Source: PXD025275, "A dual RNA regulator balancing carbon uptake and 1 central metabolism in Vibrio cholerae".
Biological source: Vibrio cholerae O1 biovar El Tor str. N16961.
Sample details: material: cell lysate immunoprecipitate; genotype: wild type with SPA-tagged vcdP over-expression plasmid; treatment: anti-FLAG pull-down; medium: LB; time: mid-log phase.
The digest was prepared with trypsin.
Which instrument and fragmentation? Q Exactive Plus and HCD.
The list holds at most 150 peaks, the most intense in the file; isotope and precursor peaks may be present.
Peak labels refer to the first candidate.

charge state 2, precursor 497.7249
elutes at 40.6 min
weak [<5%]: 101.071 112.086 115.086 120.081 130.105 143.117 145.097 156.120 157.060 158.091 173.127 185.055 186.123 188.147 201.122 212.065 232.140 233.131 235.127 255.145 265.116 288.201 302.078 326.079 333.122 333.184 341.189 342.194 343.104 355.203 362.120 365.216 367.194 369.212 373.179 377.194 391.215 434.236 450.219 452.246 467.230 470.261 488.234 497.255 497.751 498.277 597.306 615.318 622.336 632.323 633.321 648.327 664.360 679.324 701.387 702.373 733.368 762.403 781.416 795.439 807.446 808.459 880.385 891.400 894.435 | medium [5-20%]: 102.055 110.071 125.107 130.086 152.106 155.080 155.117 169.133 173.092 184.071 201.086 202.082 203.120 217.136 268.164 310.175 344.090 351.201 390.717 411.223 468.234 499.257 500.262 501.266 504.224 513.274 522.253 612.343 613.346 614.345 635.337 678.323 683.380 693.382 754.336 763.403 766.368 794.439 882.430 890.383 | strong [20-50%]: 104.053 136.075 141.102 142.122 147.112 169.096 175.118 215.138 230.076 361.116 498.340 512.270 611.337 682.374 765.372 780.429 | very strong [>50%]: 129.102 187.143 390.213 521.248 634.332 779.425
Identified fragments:
y1: 175.118
y2: 232.140
y3: 333.184
y4: 390.213
y5: 521.248
y6: 634.332
y7: 765.372
b2: 230.076
b3: 361.116
y1-NH3: 158.091
y4-NH3: 373.179
y5-NH3: 504.224
b2-H2O: 212.065
b3-H2O: 343.104
b3-NH3: 344.090
a2: 202.082
a3: 333.122
immonium M: 104.053
immonium R-NH3: 112.086
b3 isotope: 362.120
y4 isotope: 391.215
y5 isotope: 522.253
y6 isotope: 635.337
y7 isotope: 766.368
Best candidate: NDMIMGTGR, 99%
Elemental formula: C38H67N13O14S2
Theoretical neutral mass: 993.4372 Da
Precursor error: -1.9 ppm
Explained intensity: 32%
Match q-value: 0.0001
From protein: NADP-dependent malic enzyme (VC_2681, Q9KNQ0)
Residues: 311-319